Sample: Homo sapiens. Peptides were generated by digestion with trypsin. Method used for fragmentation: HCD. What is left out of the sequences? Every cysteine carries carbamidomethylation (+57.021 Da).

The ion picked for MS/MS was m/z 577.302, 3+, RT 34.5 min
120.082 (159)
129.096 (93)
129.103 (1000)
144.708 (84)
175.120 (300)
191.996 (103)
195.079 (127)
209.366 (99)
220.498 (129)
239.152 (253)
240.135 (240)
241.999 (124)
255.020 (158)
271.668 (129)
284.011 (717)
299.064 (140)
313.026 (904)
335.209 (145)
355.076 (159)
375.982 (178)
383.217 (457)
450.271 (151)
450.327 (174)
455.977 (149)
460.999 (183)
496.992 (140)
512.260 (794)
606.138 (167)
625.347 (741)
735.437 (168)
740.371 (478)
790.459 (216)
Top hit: QKISKEEFDLEAHR
Certainty: 90%
Bonds covered: 5 of 13 | Source protein: Transcriptional adapter 1 (TADA1, Q96BN2) | Protein positions: 36-49 | Organism: Homo sapiens | Observed mass: 1728.884 Da | Stretches of unproven order: Q1-F8, A12-H13
Interpreted peaks:
120.082 (159) <Imm-F>
129.096 (93) <?>
129.103 (1000) <?>
144.708 (84) <?>
175.120 (300) <y1>
191.996 (103) <?>
195.079 (127) <?>
209.366 (99) <?>
220.498 (129) <?>
239.152 (253) <b2-H2O>
240.135 (240) <b2-NH3>
241.999 (124) <?>
255.020 (158) <?>
271.668 (129) <?>
284.011 (717) <?>
299.064 (140) <?>
313.026 (904) <?>
335.209 (145) <?>
355.076 (159) <?>
375.982 (178) <?>
383.217 (457) <y3>
450.271 (151) <?>
450.327 (174) <?>
455.977 (149) <?>
460.999 (183) <?>
496.992 (140) <?>
512.260 (794) <y4>
606.138 (167) <?>
625.347 (741) <y5>
735.437 (168) <?>
740.371 (478) <y6>
790.459 (216) <?>